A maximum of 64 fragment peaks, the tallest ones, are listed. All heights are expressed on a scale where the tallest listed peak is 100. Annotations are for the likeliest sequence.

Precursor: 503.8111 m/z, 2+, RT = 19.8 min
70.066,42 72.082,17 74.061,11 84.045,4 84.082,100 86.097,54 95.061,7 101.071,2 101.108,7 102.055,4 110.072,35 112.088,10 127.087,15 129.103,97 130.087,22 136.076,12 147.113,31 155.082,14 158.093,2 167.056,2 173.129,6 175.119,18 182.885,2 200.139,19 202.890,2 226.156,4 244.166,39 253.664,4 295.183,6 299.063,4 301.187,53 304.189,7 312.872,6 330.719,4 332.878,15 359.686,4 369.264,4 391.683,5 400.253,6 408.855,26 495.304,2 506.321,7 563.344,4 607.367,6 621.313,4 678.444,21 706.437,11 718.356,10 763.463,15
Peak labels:
147.113 → y1+
244.166 → y2+
301.187 → y3+
400.253 → y4+
369.264 → b3+
506.321 → b4+
253.664 → b4++
607.367 → b5+
304.189 → b5++
706.437 → b6+
763.463 → b7+
129.103 → y1-H2O+
130.087 → y1-NH3+
226.156 → y2-H2O+
295.183 → b5-H2O++
678.444 → a6+
495.304 → prec-NH3++
127.087 → internal GP-CO
155.082 → internal GP
70.066 → imm. P
72.082 → imm. V
74.061 → imm. T
84.082 → imm. K-NH3
86.097 → imm. L/I
101.108 → imm. K
110.072 → imm. H
112.088 → imm. R-NH3
Top hit: RVIHTVGPK (0.99)
PTMs: none
Chemical formula: C45H79N15O11
Theoretical neutral mass: 1005.6083 Da
Mass error: -0.7 ppm
Bond coverage: 6 of 8
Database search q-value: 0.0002

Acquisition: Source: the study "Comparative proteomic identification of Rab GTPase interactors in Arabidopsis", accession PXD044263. Species of origin: Arabidopsis thaliana. The sample: strain: Col-0; material: roots; treatment: naphthyl acetic acid; dose: 5 µM; time: 3 days after treatment (17 days growth); medium: 0.3x Murashige and Skoog, 1% sucrose, liquid; extract: anti-GFP co-immunoprecipitation of crosslinked microsomes. Proteins were cut into peptides with trypsin. The peptides were measured on Q Exactive.